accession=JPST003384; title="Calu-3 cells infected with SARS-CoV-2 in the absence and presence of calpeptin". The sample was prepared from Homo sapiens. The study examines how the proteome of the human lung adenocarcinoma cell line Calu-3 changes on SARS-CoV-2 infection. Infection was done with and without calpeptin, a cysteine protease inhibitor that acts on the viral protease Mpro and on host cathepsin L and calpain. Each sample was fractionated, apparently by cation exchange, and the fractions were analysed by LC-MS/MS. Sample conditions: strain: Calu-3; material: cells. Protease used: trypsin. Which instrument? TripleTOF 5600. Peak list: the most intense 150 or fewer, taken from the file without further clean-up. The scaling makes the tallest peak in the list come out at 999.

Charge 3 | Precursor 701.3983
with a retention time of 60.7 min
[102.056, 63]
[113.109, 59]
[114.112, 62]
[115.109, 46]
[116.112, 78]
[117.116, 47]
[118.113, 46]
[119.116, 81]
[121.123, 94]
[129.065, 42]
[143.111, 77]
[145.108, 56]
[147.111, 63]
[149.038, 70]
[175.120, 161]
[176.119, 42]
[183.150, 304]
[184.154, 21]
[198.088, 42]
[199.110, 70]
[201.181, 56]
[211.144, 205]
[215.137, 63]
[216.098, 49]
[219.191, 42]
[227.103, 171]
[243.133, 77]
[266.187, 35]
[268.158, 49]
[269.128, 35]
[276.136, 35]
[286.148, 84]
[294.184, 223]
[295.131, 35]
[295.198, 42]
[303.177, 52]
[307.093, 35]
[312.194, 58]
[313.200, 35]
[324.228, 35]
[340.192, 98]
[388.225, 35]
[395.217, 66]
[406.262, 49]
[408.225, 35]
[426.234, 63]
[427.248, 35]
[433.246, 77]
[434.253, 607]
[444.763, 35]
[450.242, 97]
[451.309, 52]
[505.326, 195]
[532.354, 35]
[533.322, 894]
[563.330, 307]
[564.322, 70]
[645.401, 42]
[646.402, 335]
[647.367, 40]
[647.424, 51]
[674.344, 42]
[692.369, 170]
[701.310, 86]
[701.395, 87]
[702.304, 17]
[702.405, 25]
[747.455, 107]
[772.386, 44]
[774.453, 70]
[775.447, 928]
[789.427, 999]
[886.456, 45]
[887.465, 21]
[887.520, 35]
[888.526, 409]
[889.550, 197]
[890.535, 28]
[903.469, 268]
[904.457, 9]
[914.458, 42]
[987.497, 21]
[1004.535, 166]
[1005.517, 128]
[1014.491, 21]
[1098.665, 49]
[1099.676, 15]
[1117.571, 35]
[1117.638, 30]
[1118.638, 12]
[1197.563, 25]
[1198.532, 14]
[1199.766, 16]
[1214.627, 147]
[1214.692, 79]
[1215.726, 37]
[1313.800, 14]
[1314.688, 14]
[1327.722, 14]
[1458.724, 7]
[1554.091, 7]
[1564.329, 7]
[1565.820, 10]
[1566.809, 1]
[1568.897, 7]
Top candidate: (+304.21)-EVIELPLTNPELFQR [confident, 99%]
Mods: an iTRAQ 8-plex tag on the N-terminus
Molecular formula: C89[13C]7H156N23[15N]O28
Theoretical neutral mass: 2101.1726 Da
Precursor error: +0.2 ppm
Bonds covered: 13 of 14
Source protein: 26S proteasome regulatory subunit 10B (PSMC6, P62333)
Position in protein: 147-161
Neutral mass: 2101.173 Da
Order not shown by the fragments: P6-L7
Fragment matches: 102.056 [imm E]; 113.109 [reporter]; 114.112 [reporter]; 115.109 [reporter]; 116.112 [reporter]; 117.116 [reporter]; 118.113 [reporter]; 119.116 [reporter]; 121.123 [reporter]; 175.120 [y1]; 183.150 [internal LP-CO]; 184.154 [internal LP-CO iso1]; 198.088 [internal TN-H2O]; 211.144 [internal LP]; 215.137 [internal LT]; 216.098 [internal TN]; 227.103 [internal PE]; 243.133 [internal IE]; 286.148 [y2-NH3]; 303.177 [y2]; 324.228 [internal LPL]; 395.217 [y6^2]; 406.262 [a1]; 426.234 [internal PLTN]; 434.253 [b1]; 450.242 [y3]; 505.326 [a2]; 533.322 [b2]; 563.330 [y4]; 646.402 [b3]; 692.369 [y5]; 701.395 [precursor^3]; 747.455 [a4]; 772.386 [y6-NH3]; 775.447 [b4]; 789.427 [y6]; 886.456 [y7-NH3]; 887.465 [y7-NH3 iso1]; 888.526 [b5]; 903.469 [y7]; 987.497 [y8-NH3]; 1004.535 [y8]; 1098.665 [b7]; 1099.676 [b7 iso1]; 1214.627 [y10]; 1327.722 [y11]